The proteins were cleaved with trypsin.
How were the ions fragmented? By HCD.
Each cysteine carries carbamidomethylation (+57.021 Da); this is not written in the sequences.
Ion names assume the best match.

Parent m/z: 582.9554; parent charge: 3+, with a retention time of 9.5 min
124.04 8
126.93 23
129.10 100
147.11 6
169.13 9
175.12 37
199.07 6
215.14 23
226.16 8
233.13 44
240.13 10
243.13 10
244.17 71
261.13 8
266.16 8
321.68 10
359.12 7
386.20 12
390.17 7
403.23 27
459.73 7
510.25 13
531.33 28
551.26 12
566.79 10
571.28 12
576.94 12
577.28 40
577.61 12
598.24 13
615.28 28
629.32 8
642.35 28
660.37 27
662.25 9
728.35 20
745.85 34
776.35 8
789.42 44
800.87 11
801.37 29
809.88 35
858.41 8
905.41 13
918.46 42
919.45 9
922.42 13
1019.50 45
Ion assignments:
1019.50	y8
789.42	y6
918.46	y7
577.28	precursor-NH3³⁺
175.12	y1
809.88	y13²⁺
745.85	y12²⁺
801.37	y13-NH3²⁺
615.28	b5
531.33	y4
642.35	y5-H2O
403.23	y3
660.37	y5
215.14	internal LT
728.35	b6
510.25	y8²⁺
598.24	b5-NH3
576.94	precursor-H2O³⁺
386.20	y3-NH3
800.87	y13-H2O²⁺
240.13	b2-NH3
566.79	y9²⁺
321.68	y5-H2O²⁺
266.16	y4²⁺
459.73	y7²⁺
Proposed peptides:
1. KQDENLTEEEKLDR (confidence 0.99)
Mods: none
Elemental formula: C71H119N21O30
Calculated mass: 1745.8432 Da
Precursor mass error: +0.7 ppm
Share of listed intensity explained: 59%
Neutral mass: 1745.844 Da